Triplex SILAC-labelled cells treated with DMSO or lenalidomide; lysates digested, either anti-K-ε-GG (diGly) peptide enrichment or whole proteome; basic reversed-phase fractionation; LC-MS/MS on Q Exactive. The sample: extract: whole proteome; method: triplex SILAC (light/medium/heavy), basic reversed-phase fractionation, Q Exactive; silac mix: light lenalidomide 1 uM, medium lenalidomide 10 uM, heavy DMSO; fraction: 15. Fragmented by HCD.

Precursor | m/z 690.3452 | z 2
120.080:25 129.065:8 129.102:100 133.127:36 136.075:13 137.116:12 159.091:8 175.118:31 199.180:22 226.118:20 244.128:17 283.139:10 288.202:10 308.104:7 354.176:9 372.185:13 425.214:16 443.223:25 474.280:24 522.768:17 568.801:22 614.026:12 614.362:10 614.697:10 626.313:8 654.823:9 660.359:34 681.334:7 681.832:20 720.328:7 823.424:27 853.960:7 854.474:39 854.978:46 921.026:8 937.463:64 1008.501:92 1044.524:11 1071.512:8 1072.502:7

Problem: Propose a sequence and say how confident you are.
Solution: AGDKANYWWLR [99%]

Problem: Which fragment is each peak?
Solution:
y7: 1008.501
y6: 937.463
y4: 660.359
y1: 175.118
y5: 823.424
b5: 443.223
y3: 474.280
y8(2+): 568.801
parent-17(2+): 681.832
DK internal: 244.128
b5-18: 425.214
b4: 372.185
Imm-Y: 136.075
y2: 288.202
y10(2+): 654.823
b4-18: 354.176
b2: 129.065
Imm-W: 159.091
y9(2+): 626.313
parent-18(2+): 681.334
b7: 720.328

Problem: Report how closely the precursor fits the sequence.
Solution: Expected m/z 690.3464; deviation -1.7 ppm.

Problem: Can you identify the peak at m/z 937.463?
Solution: Ion: y6. m/z: 937.463. Corresponds to the last 6 residues (NYWWLR), charge 1+.

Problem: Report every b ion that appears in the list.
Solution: b2, b4, b5 and b7.

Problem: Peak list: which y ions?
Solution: y1, y2, y3, y4, y5, y6, y7, y8, y9 and y10.